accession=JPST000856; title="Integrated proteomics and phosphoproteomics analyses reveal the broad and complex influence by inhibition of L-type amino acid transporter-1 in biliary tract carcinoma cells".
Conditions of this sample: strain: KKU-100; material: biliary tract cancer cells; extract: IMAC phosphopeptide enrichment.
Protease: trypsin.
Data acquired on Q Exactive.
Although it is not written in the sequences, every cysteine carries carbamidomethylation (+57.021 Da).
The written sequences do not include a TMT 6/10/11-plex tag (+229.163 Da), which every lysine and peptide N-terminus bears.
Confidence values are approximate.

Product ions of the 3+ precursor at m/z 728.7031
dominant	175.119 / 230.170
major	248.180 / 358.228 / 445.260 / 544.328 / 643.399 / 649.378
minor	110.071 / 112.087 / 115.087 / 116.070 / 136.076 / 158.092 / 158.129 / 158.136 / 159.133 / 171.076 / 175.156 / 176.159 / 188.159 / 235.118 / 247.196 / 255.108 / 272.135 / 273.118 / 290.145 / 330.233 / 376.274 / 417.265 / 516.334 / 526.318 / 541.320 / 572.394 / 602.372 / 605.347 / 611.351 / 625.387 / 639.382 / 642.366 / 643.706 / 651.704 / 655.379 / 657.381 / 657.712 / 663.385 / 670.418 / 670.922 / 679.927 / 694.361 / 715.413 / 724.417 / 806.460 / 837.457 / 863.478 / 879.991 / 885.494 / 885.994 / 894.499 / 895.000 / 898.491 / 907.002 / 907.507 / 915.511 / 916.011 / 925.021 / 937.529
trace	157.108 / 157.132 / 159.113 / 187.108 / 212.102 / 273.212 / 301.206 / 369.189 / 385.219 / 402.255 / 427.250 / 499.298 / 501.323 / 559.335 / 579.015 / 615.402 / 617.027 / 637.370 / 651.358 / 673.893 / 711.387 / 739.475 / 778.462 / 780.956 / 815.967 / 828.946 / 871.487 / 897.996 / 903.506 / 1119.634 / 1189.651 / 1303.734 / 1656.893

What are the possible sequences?
QSVVYGGKS[+79.9663]T[+79.9663]IRDR
Posterior probability: 99%

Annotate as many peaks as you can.
112.087 → Imm-R-NH3
136.076 → Imm-Y
157.108 → y1-H2O
158.092 → y1-NH3
175.119 → y1
230.170 → tag ion
272.135 → y2-H2O
273.118 → y2-NH3
290.145 → y2
330.233 → a1
358.228 → b1
385.219 → int(IRD)
417.265 → a2
427.250 → b2-H2O
445.260 → b2
516.334 → a3
526.318 → b3-H2O
541.320 → y4-H2O
544.328 → b3
559.335 → y4
615.402 → a4
625.387 → b4-H2O
639.382 → b8^2
642.366 → y5-H3PO4
643.399 → b4
673.893 → b9-H3PO4^2
778.462 → a5
806.460 → b5
863.478 → b6